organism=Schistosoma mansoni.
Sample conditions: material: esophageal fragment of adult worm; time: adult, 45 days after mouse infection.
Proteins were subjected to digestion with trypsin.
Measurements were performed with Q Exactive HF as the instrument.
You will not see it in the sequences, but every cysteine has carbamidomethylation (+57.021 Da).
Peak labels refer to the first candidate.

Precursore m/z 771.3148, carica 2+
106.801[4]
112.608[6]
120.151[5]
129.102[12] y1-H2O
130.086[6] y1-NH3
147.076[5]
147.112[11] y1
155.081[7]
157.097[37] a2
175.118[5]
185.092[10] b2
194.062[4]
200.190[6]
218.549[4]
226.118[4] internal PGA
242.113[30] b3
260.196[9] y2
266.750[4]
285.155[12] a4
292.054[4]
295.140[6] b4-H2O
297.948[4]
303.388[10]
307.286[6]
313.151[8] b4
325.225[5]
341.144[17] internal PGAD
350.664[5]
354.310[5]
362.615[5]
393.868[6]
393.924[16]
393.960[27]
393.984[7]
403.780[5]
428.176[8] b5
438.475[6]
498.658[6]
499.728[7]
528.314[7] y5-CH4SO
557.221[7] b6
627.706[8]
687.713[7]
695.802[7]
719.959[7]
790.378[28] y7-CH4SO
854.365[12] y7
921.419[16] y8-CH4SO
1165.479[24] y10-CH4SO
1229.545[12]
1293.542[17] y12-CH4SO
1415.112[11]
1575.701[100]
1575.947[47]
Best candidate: SPGADEMM(+15.99)DNM(+15.99)ALK (75%); SPGADEM(+15.99)M(+15.99)DNMALK (15%); SPGADEM(+15.99)MDNM(+15.99)ALK (10%)
The peaks do not settle the modification site.
From protein: Uncharacterized protein (C4Q310); Protein's organism: Schistosoma mansoni